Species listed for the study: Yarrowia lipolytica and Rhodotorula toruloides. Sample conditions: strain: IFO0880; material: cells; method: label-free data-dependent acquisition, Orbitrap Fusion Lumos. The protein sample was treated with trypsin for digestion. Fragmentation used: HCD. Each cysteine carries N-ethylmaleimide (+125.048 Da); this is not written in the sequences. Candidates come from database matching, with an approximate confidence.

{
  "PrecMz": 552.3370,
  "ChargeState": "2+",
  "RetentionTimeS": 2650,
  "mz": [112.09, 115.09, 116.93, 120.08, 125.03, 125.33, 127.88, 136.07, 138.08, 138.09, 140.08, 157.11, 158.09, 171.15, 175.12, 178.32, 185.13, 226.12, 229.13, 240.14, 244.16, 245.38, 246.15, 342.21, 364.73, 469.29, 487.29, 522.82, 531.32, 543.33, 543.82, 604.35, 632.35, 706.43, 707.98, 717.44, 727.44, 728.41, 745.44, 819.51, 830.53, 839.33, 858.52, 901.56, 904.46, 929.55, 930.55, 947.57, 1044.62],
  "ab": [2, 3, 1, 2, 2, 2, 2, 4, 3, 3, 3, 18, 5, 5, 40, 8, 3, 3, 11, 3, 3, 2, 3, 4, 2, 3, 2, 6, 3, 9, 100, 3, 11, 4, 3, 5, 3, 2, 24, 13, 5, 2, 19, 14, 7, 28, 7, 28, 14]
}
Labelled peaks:
  112.09 Imm-R-NH3
  136.07 Imm-Y
  157.11 y1-H2O
  158.09 y1-NH3
  175.12 y1
  185.13 int LA
  229.13 y2-NH3
  246.15 y2
  342.21 y3-NH3
  469.29 b4
  543.33 prec-H2O^2
  543.82 prec-NH3^2
  632.35 b5
  706.43 y6
  717.44 a6
  728.41 b6-NH3
  745.44 b6
  819.51 y7
  858.52 b7
  901.56 a8
  929.55 b8
  930.55 y8-NH3
  947.57 y8
Best match: RQLAYILAR
Match probability: 0.99
Formula: C50H86N16O12; Precursor error: -1.5 ppm; Bond coverage: 8 of 8; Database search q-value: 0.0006; Order not fixed by the main ion series: none